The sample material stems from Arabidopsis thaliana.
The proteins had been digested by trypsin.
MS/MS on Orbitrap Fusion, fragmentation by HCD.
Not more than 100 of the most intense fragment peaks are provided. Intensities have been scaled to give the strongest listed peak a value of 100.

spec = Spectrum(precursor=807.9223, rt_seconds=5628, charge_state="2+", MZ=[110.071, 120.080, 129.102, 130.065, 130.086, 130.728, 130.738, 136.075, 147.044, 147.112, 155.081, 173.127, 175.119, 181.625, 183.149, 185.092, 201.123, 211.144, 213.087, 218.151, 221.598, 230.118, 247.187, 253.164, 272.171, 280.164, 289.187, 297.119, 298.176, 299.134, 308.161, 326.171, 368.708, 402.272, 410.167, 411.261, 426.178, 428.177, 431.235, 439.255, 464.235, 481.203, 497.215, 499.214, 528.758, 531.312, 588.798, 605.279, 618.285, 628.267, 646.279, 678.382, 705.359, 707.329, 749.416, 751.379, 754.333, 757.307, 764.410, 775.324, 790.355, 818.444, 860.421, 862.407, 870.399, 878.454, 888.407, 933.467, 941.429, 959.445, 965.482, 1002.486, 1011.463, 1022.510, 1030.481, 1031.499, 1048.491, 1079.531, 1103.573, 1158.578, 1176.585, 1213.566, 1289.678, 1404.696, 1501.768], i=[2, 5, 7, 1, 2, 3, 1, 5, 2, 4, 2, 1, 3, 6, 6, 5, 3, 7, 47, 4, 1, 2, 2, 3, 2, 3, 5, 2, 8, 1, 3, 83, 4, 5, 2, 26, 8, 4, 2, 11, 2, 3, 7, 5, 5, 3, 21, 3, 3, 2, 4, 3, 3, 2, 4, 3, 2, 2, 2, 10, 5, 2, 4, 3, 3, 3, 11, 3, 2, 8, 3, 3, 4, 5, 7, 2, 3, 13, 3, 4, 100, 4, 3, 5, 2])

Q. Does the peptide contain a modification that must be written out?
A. No modification to report.

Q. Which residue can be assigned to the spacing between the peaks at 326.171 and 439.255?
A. The step is 113.084; leucine or isoleucine (L/I) has residue mass 113.084 and matches it.

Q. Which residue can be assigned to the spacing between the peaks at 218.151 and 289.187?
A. Observed difference: 71.036. Matching residue: alanine (A). Residue mass: 71.037.

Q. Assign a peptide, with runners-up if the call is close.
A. IPDIPGGSEAFELAAK, very high, 99%

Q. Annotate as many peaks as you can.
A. 120.080 immonium F, 129.102 y1-H2O+, 130.086 y1-NH3+, 147.112 y1+, 155.081 int PG, 183.149 a2+, 185.092 int PD-CO, 201.123 y2-NH3+, 211.144 b2+, 213.087 int PD, 218.151 y2+, 289.187 y3+, 298.176 a3+, 299.134 int PGGS, 308.161 b3-H2O+, 326.171 b3+, 402.272 y4+, 411.261 a4+, 428.177 int PGGSE, 439.255 b4+, 499.214 int PGGSEA, 531.312 y5+, 588.798 y12++, 678.382 y6+, 749.416 y7+, 751.379 y15++, 878.454 y8+, 965.482 y9+, 1022.510 y10+, 1079.531 y11+, 1158.578 y12-H2O+, 1176.585 y12+, 1213.566 b12+, 1289.678 y13+, 1404.696 y14+, 1501.768 y15+

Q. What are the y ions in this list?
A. y1, y2, y3, y4, y5, y6, y7, y8, y9, y10, y11, y12, y13, y14 and y15.

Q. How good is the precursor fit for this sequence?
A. The m/z should be 807.9223 in theory, so the error is 0.0 ppm.

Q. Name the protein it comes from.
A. BTB/POZ domain-containing protein SR1IP1 (SR1IP1, Q66GP0), residues 70 to 85 (other genes whose proteins hold it: 1).